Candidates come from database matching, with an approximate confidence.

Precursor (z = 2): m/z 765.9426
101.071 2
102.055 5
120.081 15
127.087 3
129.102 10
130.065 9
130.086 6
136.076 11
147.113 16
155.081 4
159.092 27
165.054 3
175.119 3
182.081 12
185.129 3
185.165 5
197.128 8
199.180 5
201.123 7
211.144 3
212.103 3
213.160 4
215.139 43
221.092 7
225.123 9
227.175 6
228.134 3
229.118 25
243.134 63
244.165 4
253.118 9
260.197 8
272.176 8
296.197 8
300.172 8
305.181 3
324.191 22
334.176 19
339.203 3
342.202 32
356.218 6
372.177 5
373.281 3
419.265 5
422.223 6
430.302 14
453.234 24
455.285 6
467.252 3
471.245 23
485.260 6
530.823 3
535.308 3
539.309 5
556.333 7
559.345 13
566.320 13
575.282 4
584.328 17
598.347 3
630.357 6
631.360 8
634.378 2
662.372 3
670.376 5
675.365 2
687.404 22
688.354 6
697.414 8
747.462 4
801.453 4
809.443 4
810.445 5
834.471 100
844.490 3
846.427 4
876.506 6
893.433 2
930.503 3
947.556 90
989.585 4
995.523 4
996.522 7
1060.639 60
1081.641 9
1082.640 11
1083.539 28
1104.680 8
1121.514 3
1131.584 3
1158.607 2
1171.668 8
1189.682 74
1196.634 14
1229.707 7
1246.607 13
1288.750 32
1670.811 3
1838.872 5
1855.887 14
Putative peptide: ELVELLFQEGLIK
Assignment confidence: near certain, 99%
Could also be: none in contention
Modifications: none; Molecular formula: C72H119N15O21; Mass error: +0.1 ppm; Intensity explained: 67%; Bonds covered: 11 of 12
Interpreted peaks: 101.071: imm Q; 102.055: a1; 120.081: imm F; 129.102: y1-18; 130.086: y1-17; 147.113: y1; 185.165: LV-28 internal; 199.180: LL-28 internal; 201.123: VE-28 internal; 213.160: LV internal; 215.139: a2; 225.123: b2-18; 227.175: LL internal; 229.118: VE internal; 243.134: b2; 260.197: y2; 324.191: b3-18; 342.202: b3; 356.218: ELL internal; 373.281: y3; 430.302: y4; 453.234: b4-18; 455.285: LVEL internal; 471.245: b4; 530.823: y9(2+); 556.333: a5; 559.345: y5; 566.320: b5-18; 584.328: b5; 670.376: y6-17; 687.404: y6; 697.414: b6; 834.471: y7; 947.556: y8; 1060.639: y9; 1158.607: b10; 1171.668: y10-18; 1189.682: y10; 1288.750: y11

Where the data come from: Sample organism: Nicotiana benthamiana. Sample conditions: material: leaf nuclear fractions and isolated Cajal bodies; extract: fluorescence-activated sorted nuclei and particles, crosslink reversed; method: label-free, Orbitrap Exploris 480, top20 HCD; pooled peak list. Protein cleavage by trypsin. The software merged each recognised isotope cluster into one peak at charge 1.